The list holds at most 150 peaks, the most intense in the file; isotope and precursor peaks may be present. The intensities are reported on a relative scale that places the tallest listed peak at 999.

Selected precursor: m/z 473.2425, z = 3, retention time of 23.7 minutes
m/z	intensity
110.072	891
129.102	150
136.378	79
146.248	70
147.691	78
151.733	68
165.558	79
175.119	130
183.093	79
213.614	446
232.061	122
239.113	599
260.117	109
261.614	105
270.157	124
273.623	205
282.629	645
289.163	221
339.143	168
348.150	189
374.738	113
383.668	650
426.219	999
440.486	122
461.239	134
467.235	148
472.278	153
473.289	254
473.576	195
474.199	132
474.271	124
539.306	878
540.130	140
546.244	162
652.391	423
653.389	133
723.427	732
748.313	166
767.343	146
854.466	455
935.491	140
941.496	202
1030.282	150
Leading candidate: HTTHSMALIHNR
Assignment confidence: very high
Elemental formula: C59H96N22O17S
Monoisotopic mass: 1416.7045 Da
Error: +0.9 ppm
Share of listed intensity explained: 76%
Bond coverage: 9 of 11
Source protein: DNA replication licensing factor MCM4 (MCM4, P33991)
Species: Homo sapiens
Residues whose order the peaks leave open: H1-T2, T3-H4
Fragment assignments:
  110.072 imm H
  175.119 y1
  213.614 y3(2+)
  239.113 b2
  270.157 y4(2+)
  273.623 b5-H2O(2+)
  282.629 b5(2+)
  289.163 y2
  339.143 b6-H2O(2+)
  348.150 b6(2+)
  383.668 b7(2+)
  426.219 y3
  467.235 parent-H2O(3+)
  539.306 y4
  546.244 b5-H2O
  652.391 y5
  653.389 y5 13C
  723.427 y6
  748.313 b7-H2O
  854.466 y7
  941.496 y8

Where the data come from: This sample is of Homo sapiens origin. Fragmentation was done with HCD.